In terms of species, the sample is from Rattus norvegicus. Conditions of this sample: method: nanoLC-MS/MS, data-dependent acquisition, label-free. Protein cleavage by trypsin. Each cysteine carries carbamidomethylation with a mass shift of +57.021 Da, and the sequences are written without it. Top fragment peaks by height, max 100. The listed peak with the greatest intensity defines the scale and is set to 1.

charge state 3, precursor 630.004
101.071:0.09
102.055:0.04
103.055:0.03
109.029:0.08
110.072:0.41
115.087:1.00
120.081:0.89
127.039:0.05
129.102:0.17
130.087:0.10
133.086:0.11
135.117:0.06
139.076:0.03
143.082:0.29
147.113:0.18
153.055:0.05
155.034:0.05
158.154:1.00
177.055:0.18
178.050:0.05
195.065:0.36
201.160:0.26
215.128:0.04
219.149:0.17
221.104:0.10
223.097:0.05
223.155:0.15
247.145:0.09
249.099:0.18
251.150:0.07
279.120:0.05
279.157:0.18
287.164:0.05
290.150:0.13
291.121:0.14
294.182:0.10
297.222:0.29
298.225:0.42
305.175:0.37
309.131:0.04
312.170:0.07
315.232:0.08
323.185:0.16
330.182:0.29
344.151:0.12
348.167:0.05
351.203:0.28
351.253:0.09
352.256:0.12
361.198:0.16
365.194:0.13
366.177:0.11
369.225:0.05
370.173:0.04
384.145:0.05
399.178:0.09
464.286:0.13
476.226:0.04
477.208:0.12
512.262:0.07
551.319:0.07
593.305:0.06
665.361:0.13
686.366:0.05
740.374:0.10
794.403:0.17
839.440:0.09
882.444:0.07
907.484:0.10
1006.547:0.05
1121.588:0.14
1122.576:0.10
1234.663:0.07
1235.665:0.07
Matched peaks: 101.071 (Imm-Q) | 102.055 (Imm-E) | 110.072 (Imm-H) | 115.087 (a1) | 120.081 (Imm-F) | 129.102 (y1-H2O) | 130.087 (y1-NH3) | 143.082 (b1) | 147.113 (y1) | 290.150 (b2) | 294.182 (y2) | 351.203 (y3) | 365.194 (internal VQH) | 366.177 (internal HID) | 464.286 (y4) | 512.262 (internal FVQH) | 551.319 (y5) | 665.361 (y6) | 686.366 (y12 2+) | 794.403 (y7) | 882.444 (b7) | 907.484 (y8) | 1006.547 (y9) | 1121.588 (y10) | 1234.663 (y11) | 1235.665 (y11 13C)
ID: (carb)-VFVQHIDVLENSLGFK
Confidence: 85%
Next best: nothing close
Calculated monoisotopic mass: 1886.9890 Da; Explained intensity: 43%; Cleavages seen: 14 of 15; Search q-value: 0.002; Measured neutral mass: 1886.990 Da